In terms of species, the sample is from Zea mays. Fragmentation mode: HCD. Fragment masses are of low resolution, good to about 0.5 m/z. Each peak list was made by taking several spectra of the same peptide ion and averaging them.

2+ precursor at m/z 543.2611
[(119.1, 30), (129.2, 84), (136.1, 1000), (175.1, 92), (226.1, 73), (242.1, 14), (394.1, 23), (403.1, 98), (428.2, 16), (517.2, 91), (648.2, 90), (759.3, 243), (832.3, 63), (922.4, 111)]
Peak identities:
y4: 428.2
y7 +DDT: 759.3
y8 +Y: 922.4
y1-18: 129.2
y2-18: 226.1
Likeliest peptide: YYDDTALPK, high, 90%
Calculated mass: 1084.5077 Da; Residues the ladder does not order: D3-T5, A6-K9